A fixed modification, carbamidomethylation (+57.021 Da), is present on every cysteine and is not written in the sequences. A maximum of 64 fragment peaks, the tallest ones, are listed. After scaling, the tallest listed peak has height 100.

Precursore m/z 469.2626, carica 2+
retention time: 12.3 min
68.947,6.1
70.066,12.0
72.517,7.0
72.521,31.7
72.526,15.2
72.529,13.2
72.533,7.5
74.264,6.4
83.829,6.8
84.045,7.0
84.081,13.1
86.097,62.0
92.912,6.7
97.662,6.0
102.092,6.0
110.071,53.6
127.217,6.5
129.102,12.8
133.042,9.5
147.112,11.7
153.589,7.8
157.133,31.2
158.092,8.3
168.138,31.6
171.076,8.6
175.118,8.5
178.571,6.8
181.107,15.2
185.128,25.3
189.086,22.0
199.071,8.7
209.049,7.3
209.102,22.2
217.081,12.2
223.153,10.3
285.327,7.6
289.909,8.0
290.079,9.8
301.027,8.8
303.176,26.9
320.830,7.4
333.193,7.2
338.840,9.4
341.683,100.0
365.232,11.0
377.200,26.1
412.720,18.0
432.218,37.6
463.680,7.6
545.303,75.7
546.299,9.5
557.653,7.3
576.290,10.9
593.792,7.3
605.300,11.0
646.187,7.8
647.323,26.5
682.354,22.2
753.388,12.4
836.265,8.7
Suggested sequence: LAAHLEAGR
Est. probability: 0.99
Theoretical neutral mass: 936.5141 Da
Precursor mass error: -3.7 ppm
Explained intensity: 53%
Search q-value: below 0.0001
Source protein: Glycine--tRNA ligase beta subunit (glyS, A0A0K2GG37)
Protein's organism: Nitrospira moscoviensis
Order taken from the database: A7-G8
Fragment assignments:
175.118 y1
303.176 y3
432.218 y4
545.303 y5
682.354 y6
341.683 y6++
377.200 y7++
412.720 y8++
185.128 b2
158.092 y1-NH3
157.133 a2
181.107 internal AH-CO
209.102 internal AH
84.045 E-H2O immonium
86.097 L/I immonium
110.071 H immonium

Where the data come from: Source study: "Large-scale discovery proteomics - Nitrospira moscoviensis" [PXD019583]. The sample was taken from Nitrospira moscoviensis. Digested with trypsin. Which instrument? Q Exactive.